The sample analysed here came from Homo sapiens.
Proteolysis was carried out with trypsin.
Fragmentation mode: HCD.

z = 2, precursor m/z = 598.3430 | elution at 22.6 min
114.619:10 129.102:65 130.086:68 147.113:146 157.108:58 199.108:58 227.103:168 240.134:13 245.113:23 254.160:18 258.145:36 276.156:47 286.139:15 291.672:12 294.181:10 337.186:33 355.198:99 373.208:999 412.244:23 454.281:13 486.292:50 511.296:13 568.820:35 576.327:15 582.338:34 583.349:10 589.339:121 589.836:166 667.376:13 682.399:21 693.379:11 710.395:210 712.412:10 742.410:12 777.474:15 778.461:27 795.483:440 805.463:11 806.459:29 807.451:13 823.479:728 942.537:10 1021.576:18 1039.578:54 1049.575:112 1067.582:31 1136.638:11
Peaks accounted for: 129.102 (y_1-H2O); 130.086 (y_1-NH3); 147.113 (y_1); 199.108 (int PT); 227.103 (int PE); 254.160 (b_2); 258.145 (y_2-H2O); 276.156 (y_2); 291.672 (b_6++); 355.198 (y_3-H2O); 373.208 (y_3); 412.244 (b_8++); 454.281 (b_4); 486.292 (y_4); 511.296 (b_5); 582.338 (b_6); 589.339 (precursor-H2O++); 589.836 (precursor-NH3++); 667.376 (y_6-H2O); 682.399 (a_7); 710.395 (b_7); 742.410 (y_7); 795.483 (a_8); 805.463 (b_8-H2O); 806.459 (b_8-NH3); 823.479 (b_8); 1021.576 (y_10-H2O); 1039.578 (y_10); 1049.575 (b_10)
Candidate: RPTVGAQIPEK
Chance of being right: 99%
Close rivals: none
Calculated mass: 1194.6721 Da | Precursor error: -0.5 ppm | Share of listed intensity explained: 92% | Cleavages seen: 9 of 10 | Measured neutral mass: 1194.671 Da | Stretches of unproven order: T3-V4